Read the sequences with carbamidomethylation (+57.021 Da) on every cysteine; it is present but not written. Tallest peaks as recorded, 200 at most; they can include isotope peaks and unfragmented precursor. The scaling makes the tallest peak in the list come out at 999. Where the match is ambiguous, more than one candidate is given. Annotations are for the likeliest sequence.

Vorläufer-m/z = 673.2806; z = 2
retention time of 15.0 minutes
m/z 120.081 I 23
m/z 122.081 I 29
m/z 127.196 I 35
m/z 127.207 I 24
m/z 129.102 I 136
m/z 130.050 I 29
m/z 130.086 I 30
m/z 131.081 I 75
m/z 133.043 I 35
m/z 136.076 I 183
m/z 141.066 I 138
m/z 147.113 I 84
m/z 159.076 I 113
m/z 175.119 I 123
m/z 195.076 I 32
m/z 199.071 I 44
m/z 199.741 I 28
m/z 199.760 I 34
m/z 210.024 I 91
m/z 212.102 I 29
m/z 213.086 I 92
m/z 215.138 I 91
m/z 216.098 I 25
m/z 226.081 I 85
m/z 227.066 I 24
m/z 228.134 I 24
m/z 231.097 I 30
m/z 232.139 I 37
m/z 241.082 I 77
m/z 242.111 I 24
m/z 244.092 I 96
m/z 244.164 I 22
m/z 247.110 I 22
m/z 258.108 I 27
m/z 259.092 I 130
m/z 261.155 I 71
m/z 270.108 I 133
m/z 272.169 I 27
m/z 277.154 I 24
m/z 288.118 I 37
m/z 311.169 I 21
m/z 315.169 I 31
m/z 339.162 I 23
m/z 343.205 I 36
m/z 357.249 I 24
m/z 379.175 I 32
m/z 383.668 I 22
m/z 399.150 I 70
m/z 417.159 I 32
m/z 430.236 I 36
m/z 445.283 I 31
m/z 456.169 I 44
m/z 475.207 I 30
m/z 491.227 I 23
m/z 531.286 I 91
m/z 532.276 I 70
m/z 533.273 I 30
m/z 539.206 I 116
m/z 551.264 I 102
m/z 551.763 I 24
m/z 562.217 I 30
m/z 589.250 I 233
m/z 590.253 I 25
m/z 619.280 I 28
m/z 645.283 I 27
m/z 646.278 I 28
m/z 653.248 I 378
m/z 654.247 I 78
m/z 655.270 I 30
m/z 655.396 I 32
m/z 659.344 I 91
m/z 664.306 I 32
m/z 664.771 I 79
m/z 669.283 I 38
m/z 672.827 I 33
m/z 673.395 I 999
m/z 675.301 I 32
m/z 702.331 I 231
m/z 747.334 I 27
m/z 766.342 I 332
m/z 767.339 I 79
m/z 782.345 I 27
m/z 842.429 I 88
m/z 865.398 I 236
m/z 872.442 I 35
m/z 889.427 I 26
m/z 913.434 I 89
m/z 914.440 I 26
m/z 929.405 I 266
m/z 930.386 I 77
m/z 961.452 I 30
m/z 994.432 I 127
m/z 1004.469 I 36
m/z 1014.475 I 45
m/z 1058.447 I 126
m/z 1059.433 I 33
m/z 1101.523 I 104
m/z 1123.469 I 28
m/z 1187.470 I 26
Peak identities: 175.119 = y1, 232.139 = y2, 379.175 = y3, 539.206 = y4, 653.248 = y5, 766.342 = y6, 383.668 = y6²⁺, 929.405 = y7, 1058.447 = y8, 1187.470 = y9, 159.076 = b2, 288.118 = b3, 417.159 = b4, 475.207 = y4-CH4SO, 589.250 = y5-CH4SO, 702.331 = y6-CH4SO, 865.398 = y7-CH4SO, 994.432 = y8-CH4SO, 141.066 = b2-H2O, 270.108 = b3-H2O, 399.150 = b4-H2O, 562.217 = b5-H2O, 675.301 = b6-H2O, 131.081 = a2, 664.771 = parent-NH3²⁺, 133.043 = immonium C(cam), 136.076 = immonium Y, 590.253 = y5-CH4SO iso1, 654.247 = y5 iso1, 767.339 = y6 iso1
Peptide candidates: {"GTEEYLNCM[+15.9949]GR": "high"}
PTMs: oxidation on M9
Theoretical neutral mass: 1344.5438 Da
Explained intensity: 45%
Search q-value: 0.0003
Protein match: 2-amino-3-ketobutyrate coenzyme A ligase, mitochondrial (GCAT, A0A2B4SPY5)
Protein positions: 259-269
Species: Stylophora pistillata

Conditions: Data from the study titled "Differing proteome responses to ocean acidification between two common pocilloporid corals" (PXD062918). Organism of origin: Stylophora pistillata. Sample conditions: material: whole body tissue; treatment: seawater pCO2 ~480 ppm (control); time: 62 days; medium: seawater at 28 C; method: Q Exactive HF, label-free. Enzyme used for proteolysis: trypsin. Fragmentation type: HCD.